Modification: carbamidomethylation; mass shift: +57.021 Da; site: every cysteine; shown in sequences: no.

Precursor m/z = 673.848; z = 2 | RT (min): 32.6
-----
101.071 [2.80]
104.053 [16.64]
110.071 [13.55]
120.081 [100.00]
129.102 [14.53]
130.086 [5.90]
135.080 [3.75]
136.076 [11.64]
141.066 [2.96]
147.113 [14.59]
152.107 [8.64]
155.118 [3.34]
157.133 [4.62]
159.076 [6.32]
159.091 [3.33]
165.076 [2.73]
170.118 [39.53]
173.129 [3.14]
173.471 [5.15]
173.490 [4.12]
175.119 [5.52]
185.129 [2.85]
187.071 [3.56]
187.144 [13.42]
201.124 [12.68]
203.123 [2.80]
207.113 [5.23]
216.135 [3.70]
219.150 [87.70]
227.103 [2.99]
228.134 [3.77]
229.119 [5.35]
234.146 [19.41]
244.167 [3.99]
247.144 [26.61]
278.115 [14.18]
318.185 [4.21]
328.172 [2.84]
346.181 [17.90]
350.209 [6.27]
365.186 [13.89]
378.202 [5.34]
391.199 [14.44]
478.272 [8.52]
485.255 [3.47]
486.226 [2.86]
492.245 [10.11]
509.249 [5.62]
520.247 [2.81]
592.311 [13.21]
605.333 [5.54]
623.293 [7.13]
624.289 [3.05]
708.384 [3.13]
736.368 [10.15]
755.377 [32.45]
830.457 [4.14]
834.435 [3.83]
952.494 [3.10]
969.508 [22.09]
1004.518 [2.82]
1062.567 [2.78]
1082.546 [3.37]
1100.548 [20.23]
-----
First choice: FVMK(hib)YNLMSK
Confidence: 90%
Chemical formula: C62H99N13O16S2 | Matched intensity: 70% | Backbone bonds with an ion: 8 of 9 | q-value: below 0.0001 | Source protein: MOB-like protein phocein (Mob4, Q6PEB6) | Neutral mass: 1345.681 Da
Fragment assignments:
-----
101.071 [2.80] [?]
104.053 [16.64] [Imm-M]
110.071 [13.55] [?]
120.081 [100.00] [Imm-F]
129.102 [14.53] [y1-H2O+]
130.086 [5.90] [y1-NH3+]
135.080 [3.75] [?]
136.076 [11.64] [Imm-Y]
141.066 [2.96] [?]
147.113 [14.59] [y1+]
152.107 [8.64] [?]
155.118 [3.34] [?]
157.133 [4.62] [?]
159.076 [6.32] [?]
159.091 [3.33] [?]
165.076 [2.73] [?]
170.118 [39.53] [?]
173.129 [3.14] [?]
173.471 [5.15] [?]
173.490 [4.12] [?]
175.119 [5.52] [?]
185.129 [2.85] [?]
187.071 [3.56] [?]
187.144 [13.42] [?]
201.124 [12.68] [?]
203.123 [2.80] [?]
207.113 [5.23] [?]
216.135 [3.70] [y2-H2O+]
219.150 [87.70] [a2+]
227.103 [2.99] [?]
228.134 [3.77] [int NL]
229.119 [5.35] [?]
234.146 [19.41] [y2+]
244.167 [3.99] [?]
247.144 [26.61] [b2+]
278.115 [14.18] [int YN]
318.185 [4.21] [int MK(hib)-CO]
328.172 [2.84] [?]
346.181 [17.90] [int MK(hib)]
350.209 [6.27] [int K(hib)Y-CO]
365.186 [13.89] [y3+]
378.202 [5.34] [int K(hib)Y]
391.199 [14.44] [int YNL]
478.272 [8.52] [y4+]
485.255 [3.47] [y7++]
486.226 [2.86] [?]
492.245 [10.11] [int K(hib)YN]
509.249 [5.62] [?]
520.247 [2.81] [?]
592.311 [13.21] [b4+]
605.333 [5.54] [int K(hib)YNL]
623.293 [7.13] [?]
624.289 [3.05] [?]
708.384 [3.13] [?]
736.368 [10.15] [?]
755.377 [32.45] [b5+]
830.457 [4.14] [?]
834.435 [3.83] [?]
952.494 [3.10] [y7-NH3+]
969.508 [22.09] [y7+]
1004.518 [2.82] [?]
1062.567 [2.78] [?]
1082.546 [3.37] [y8-H2O+]
1100.548 [20.23] [y8+]
-----

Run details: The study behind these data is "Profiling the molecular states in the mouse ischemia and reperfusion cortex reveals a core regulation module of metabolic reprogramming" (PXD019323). The sample analysed here came from Mus musculus. Enzymatic digestion was performed using trypsin. The instrument in this experiment was Q Exactive Plus; ions were fragmented by HCD.